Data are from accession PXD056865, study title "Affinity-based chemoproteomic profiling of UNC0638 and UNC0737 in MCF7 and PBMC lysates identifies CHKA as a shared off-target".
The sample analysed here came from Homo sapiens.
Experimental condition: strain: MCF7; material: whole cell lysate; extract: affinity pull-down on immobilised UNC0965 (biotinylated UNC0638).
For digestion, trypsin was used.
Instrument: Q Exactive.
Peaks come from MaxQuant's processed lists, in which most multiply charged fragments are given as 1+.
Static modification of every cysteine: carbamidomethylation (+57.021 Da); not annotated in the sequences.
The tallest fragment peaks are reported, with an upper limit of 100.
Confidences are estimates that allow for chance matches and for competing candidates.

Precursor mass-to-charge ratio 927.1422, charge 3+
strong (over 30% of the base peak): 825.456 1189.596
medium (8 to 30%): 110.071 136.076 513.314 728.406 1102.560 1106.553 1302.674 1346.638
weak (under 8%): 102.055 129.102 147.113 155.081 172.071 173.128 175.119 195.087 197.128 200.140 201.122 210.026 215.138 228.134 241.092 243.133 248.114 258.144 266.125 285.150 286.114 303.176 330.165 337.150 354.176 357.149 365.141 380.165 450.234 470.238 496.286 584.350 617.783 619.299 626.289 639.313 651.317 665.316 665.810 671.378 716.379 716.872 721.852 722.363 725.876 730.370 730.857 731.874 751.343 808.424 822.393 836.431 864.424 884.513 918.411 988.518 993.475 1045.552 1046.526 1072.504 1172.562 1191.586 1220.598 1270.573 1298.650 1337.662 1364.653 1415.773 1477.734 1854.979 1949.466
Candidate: HGANKENLELNGSILSGGYPGSAPLQR, 99%
Modifications: none; Elemental formula: C119H191N37O40; Calculated monoisotopic mass: 2778.4049 Da; Error: -0.0 ppm; From protein: Protein regulator of cytokinesis 1 (PRC1, O43663); Position in protein: 542-568; Neutral mass: 2778.405 Da; Residues the ladder does not order: H1-G2, K5-N7, P24-L25
Peaks accounted for:
mz,ion
825.456,y8
1189.596,y12
1102.560,y11
1302.674,y13
1346.638,b13-H2O
513.314,y4
110.071,immonium H
1106.553,b10
728.406,y7
136.076,immonium Y
993.475,b9
1045.552,y10
175.119,y1
195.087,b2
988.518,y9
1220.598,b11
1364.653,b13
228.134,internal-NL
496.286,y4-NH3
671.378,y6
808.424,y8-NH3
864.424,b8
584.350,y5
380.165,b4
243.133,internal-LE
639.313,b12++
173.128,internal-SI-CO
730.857,b14-NH3++
1477.734,b14
215.138,internal-LE-CO
1415.773,y14
751.343,b7
155.081,internal-PG
258.144,internal-KE
248.114,b3-H2O
172.071,internal-NG
619.299,b6-H2O
102.055,immonium E
201.122,internal-SI
730.370,b14-H2O++
266.125,b3
1172.562,y12-NH3
200.140,internal-NL-CO
836.431,a8
303.176,y2